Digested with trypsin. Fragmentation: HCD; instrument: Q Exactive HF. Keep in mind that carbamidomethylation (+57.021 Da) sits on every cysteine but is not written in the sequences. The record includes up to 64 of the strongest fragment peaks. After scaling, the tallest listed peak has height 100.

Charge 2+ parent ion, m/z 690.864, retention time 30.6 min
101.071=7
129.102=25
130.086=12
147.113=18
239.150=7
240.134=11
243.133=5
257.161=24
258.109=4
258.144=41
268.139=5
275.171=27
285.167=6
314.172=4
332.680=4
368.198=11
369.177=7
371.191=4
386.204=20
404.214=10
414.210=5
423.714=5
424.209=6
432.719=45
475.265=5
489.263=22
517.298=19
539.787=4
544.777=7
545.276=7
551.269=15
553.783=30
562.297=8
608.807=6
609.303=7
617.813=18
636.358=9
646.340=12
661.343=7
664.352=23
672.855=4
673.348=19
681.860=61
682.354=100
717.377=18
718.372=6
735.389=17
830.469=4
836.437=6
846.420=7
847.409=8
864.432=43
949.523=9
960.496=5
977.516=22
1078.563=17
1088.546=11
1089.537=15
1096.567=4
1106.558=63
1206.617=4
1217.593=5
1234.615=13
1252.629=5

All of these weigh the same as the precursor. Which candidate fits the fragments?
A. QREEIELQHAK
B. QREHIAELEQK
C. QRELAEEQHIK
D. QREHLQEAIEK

Which one? B, QREHIAELEQK. The b and y ions that match come to 6 for A, 23 for B, 6 for C and 11 for D.

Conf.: 99%
Fragment matches: 101.07 a1, 129.10 y1-H2O, 130.09 y1-NH3, 147.11 y1, 243.13 internal-EL, 257.16 y2-H2O, 258.11 internal-EQ, 258.14 y2-NH3, 268.14 b2-NH3, 275.17 y2, 285.17 b2, 314.17 internal-IAE, 332.68 b5(2+), 368.20 b6(2+), 371.19 internal-LEQ, 386.20 y3-H2O, 404.21 y3, 414.21 b3, 423.71 b7-H2O(2+), 424.21 b7-NH3(2+), 432.72 b7(2+), 489.26 b8(2+), 517.30 y4, 544.78 b9-H2O(2+), 545.28 b9-NH3(2+), 551.27 b4, 553.78 b9(2+), 608.81 b10-H2O(2+), 609.30 b10-NH3(2+), 617.81 b10(2+), 636.36 a5, 646.34 y5, 664.35 b5, 681.86 precursor-H2O(2+), 682.35 precursor-NH3(2+), 717.38 y6, 735.39 b6, 830.47 y7, 836.44 a7, 846.42 b7-H2O, 847.41 b7-NH3, 864.43 b7, 949.52 a8, 960.50 b8-NH3, 977.52 b8, 1078.56 a9, 1088.55 b9-H2O, 1089.54 b9-NH3, 1096.57 y9, 1106.56 b9, 1206.62 a10, 1217.59 b10-NH3, 1234.62 b10